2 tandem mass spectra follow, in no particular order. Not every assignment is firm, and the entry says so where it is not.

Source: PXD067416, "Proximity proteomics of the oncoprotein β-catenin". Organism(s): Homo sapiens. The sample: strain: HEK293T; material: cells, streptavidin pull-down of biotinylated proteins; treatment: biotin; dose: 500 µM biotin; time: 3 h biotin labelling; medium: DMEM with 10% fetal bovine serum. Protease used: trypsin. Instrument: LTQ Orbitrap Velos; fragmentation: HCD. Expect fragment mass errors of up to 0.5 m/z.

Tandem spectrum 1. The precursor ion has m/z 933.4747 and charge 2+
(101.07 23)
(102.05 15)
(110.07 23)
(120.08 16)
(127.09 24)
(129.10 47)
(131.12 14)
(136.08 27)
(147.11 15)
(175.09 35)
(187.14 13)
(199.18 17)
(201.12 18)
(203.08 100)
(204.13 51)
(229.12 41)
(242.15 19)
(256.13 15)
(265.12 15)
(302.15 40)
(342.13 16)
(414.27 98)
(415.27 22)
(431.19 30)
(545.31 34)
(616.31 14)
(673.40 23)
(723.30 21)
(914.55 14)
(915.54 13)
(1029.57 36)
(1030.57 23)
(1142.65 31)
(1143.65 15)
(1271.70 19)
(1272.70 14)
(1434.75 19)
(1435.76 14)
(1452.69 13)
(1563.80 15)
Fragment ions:
y1-H2O	129.10
immonium Y	136.08
y1	147.11
y2-NH3	187.14
b2-H2O	199.18
y4-NH3	414.27
y4-NH3 M+1	415.27
y4	431.19
y6	723.30
b13	1563.80
Suggested sequence: SEEQLKEEGIEYKVGK
Match probability: 0.90
Other possibilities: AMVEYEIDLQKMPLGK at M+1 (confidence 0.05)
Chemical formula: C81H132N20O30; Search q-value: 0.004

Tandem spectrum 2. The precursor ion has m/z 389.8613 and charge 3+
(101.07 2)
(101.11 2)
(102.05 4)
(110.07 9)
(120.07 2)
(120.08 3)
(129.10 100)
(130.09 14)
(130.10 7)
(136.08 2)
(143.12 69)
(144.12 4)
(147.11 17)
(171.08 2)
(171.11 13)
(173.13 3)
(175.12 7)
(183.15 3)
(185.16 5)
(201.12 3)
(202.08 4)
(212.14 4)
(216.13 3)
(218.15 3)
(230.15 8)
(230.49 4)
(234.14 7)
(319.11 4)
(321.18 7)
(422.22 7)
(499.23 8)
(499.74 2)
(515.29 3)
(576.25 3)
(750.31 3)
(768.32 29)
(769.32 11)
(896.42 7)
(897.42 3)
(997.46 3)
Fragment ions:
b2	143.12
y1	175.12
y8	768.32
y8 M+1	769.32
b11	896.42
Suggested sequence: AAGAEGAEPAAPR
Match probability: 0.65
Other possibilities: SKFQPQMSSK (confidence 0.05); something unlisted (confidence 0.30)